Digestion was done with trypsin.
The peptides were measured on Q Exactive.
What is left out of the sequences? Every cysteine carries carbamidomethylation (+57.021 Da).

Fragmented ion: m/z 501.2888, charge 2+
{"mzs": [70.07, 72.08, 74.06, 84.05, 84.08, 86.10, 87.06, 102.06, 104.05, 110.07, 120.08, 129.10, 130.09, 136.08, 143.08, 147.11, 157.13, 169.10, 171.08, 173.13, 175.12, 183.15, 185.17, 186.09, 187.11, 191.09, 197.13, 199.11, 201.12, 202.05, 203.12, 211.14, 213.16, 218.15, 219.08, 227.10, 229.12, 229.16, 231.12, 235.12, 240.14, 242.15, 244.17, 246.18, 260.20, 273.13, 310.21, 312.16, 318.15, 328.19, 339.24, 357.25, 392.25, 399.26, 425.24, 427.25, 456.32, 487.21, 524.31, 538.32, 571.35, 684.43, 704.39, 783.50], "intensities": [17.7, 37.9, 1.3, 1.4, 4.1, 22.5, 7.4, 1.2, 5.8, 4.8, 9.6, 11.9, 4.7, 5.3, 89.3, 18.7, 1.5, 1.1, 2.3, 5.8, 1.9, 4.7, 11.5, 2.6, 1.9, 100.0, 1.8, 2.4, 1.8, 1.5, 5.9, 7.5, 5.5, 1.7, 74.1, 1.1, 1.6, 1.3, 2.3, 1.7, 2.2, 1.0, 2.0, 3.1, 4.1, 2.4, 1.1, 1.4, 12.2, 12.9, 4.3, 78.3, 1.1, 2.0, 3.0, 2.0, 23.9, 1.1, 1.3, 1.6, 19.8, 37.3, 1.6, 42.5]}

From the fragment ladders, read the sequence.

The neutral mass is 1000.563 Da for the 2+ precursor at m/z 501.2888.

y ions read from the C-terminal end; the starting point is water plus a proton (19.018):
y1 147.11: +128.09 = K
y2 260.20: +113.09 = L/I
y3 357.25: +97.05 = P
y4 456.32: +99.07 = V
y5 571.35: +115.03 = D
y6 684.43: +113.08 = L/I
y7 783.50: +99.07 = V
Taking the last y ion from MH+ leaves 218.07 = perhaps A + M(+15.99), or M + S (order unknown)

b series, read from the N-terminus, starting from a proton (1.007):
b2 219.08: +218.07 = perhaps A + M(+15.99), or M + S (order unknown)
b3 318.15: +99.07 = V

What the steps support is {218.07}VLDVPLK; they leave the rest open. Leu and Ile weigh the same, so both are written L.

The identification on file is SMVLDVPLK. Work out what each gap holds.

Gap 218.07 -> SM (218.073)
Its calculated mass is 1000.563 Da, and the precursor gives 1000.563.

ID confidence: very strong, 99%
Peak assignments: 70.07 is imm P | 72.08 is imm V | 84.08 is imm K-NH3 | 86.10 is imm L/I | 104.05 is imm M | 129.10 is y1-H2O | 130.09 is y1-NH3 | 147.11 is y1 | 183.15 is PL-CO internal | 185.17 is VL-CO internal | 191.09 is a2 | 197.13 is VP internal | 201.12 is LD-CO internal | 203.12 is MV-CO internal | 211.14 is PL internal | 213.16 is VL internal | 219.08 is b2 | 229.12 is LD internal | 231.12 is MV internal | 260.20 is y2 | 310.21 is VPL internal | 312.16 is DVP internal | 318.15 is b3 | 328.19 is VLD internal | 339.24 is y3-H2O | 357.25 is y3 | 392.25 is y7^2 | 425.24 is LDVP internal | 427.25 is VLDV internal | 456.32 is y4 | 571.35 is y5 | 684.43 is y6 | 783.50 is y7